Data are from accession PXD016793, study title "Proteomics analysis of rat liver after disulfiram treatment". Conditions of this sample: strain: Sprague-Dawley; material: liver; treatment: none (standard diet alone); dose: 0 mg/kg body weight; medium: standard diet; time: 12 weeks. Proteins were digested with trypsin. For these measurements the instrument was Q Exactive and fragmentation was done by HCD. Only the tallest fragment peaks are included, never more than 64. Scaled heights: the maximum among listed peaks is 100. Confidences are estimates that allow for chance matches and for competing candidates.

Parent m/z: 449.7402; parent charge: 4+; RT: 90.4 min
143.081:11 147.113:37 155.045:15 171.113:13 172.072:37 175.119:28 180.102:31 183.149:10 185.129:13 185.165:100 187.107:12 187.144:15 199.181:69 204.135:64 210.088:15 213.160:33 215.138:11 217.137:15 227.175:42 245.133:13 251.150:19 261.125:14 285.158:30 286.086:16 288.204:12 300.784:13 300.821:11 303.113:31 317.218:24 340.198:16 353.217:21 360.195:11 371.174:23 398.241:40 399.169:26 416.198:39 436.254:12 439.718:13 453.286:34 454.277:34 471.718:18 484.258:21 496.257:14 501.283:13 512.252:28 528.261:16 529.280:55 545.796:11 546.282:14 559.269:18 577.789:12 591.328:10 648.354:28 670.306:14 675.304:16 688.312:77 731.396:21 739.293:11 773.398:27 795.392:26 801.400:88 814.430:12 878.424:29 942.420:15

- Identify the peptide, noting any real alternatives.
  LLGNMIVIM[Oxidation]M[Oxidation]GHHLGK (confidence 0.99)

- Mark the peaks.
  y1 +K = 147.113 | y2 +G = 204.135 | y3 +L = 317.218 | y4 +H = 454.277 | y5 +H = 591.328 | y6 +G = 648.354 | y7 +M[Oxidation] = 795.392 | y8 +M[Oxidation] = 942.420 | y8(2+) = 471.718 | y9(2+) +I = 528.261 | y10(2+) +V = 577.789 | b2 +LL = 227.175 | b4 +GN = 398.241 | b5 +M = 529.280 | y2-17 = 187.107 | y7-64 = 731.396 | y8-64 = 878.424 | y8-64(2+) = 439.718 | y9-64(2+) = 496.257 | y10-64(2+) = 545.796 | b5-17 = 512.252 | a2 = 199.181 | a5 = 501.283 | internal-LGN = 285.158 | internal-GNM = 303.113 | internal-VIM[Oxidation] = 360.195 | internal-LGNM = 416.198

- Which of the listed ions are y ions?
  y1, y2, y3, y4, y5, y6, y7, y8, y9 and y10.

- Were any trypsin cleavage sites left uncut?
  No site was missed.

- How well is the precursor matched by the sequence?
  Against the calculated m/z of 449.7399, the error is +0.6 ppm.

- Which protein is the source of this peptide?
  Globin a1 (Hbb-b1, Q62669), residues 106 to 121 (other genes whose proteins hold it: 3).